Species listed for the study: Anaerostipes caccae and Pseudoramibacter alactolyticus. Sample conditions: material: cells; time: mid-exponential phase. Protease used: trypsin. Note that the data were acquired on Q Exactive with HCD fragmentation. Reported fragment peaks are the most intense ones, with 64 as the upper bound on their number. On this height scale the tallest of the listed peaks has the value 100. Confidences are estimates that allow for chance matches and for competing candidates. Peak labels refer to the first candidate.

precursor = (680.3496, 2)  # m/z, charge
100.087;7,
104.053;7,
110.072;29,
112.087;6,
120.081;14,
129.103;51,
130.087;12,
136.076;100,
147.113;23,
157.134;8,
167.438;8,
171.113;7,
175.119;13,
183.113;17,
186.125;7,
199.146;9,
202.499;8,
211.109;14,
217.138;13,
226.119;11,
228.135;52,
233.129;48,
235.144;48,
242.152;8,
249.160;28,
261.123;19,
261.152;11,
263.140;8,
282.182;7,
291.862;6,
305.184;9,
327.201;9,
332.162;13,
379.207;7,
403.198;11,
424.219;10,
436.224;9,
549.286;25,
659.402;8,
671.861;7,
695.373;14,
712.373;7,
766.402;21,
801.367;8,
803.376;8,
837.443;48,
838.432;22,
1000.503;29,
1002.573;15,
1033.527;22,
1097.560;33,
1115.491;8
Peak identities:
y1: 147.11
y2: 261.15
y3: 424.22
y6: 695.37
y7: 766.40
y8: 837.44
y9: 1000.50
y10: 1097.56
y10^2+: 549.29
b2: 263.14
y1-H2O: 129.10
y1-NH3: 130.09
a2: 235.14
int GL: 171.11
int YP-CO: 233.13
int YP: 261.12
int PYA: 332.16
int PYAA: 403.20
immonium Y: 136.08
Sequence: VYPYAATGLYNK
Certainty: 99%
Molecular formula: C65H94N14O18
Precursor mass error: -1.8 ppm
Bond coverage: 8 of 11
Protein match: Tetratricopeptide repeat protein (ANACAC_00119, B0M9F6)
Position in protein: 350-361
Precursor neutral mass: 1358.685 Da
Order not fixed by the main ion series: V1-Y2, T7-L9